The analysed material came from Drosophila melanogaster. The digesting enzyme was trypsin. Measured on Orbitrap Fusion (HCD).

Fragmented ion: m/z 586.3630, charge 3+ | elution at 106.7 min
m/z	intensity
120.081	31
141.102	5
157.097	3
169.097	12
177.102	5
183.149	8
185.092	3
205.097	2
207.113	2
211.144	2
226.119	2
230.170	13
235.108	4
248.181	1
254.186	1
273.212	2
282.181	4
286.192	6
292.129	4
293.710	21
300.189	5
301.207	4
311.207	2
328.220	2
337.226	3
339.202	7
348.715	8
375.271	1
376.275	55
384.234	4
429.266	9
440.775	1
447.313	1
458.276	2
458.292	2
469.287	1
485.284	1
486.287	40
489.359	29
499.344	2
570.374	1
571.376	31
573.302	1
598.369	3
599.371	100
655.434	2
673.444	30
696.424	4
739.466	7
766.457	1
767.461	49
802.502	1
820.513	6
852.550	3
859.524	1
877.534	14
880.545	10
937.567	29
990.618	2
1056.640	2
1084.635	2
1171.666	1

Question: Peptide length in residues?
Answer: Number of residues: 13.

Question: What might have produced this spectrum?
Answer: [+229.1629]-AQGIPALGFSPIK[+229.1629] [confident]

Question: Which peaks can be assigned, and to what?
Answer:
- 376.275: y1
- 489.359: y2
- 293.710: y3^2+
- 673.444: y4
- 337.226: y4^2+
- 820.513: y5
- 877.534: y6
- 990.618: y7
- 301.207: b1
- 429.266: b2
- 486.287: b3
- 599.371: b4
- 696.424: b5
- 767.461: b6
- 880.545: b7
- 937.567: b8
- 1084.635: b9
- 1171.666: b10
- 655.434: y4-18
- 328.220: y4-18^2+
- 802.502: y5-18
- 859.524: y6-18
- 273.212: a1
- 458.292: a3
- 571.376: a4
- 739.466: a6
- 852.550: a7
- 1056.640: a9
- 141.102: int. PA-28
- 157.097: int. SP-28
- 169.097: int. PA
- 177.102: int. GF-28
- 183.149: int. IP-28
- 185.092: int. SP
- 205.097: int. GF
- 207.113: int. FS-28
- 211.144: int. IP
- 235.108: int. FS
- 282.181: int. IPA
- 292.129: int. GFS
- 339.202: int. GIPA
- 573.302: int. PALGFS
- 120.081: immonium F
- 230.170: cleaved tag

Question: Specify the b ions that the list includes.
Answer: b1, b2, b3, b4, b5, b6, b7, b8, b9 and b10.

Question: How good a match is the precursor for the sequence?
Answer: Since the calculated m/z is 586.3624, the error works out to +1.1 ppm.

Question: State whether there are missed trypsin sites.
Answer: None.

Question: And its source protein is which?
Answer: N-acyl-aliphatic-L-amino acid amidohydrolase (CG17109-RA, B7FNK6), residues 367 to 379 (shared; other genes: 2).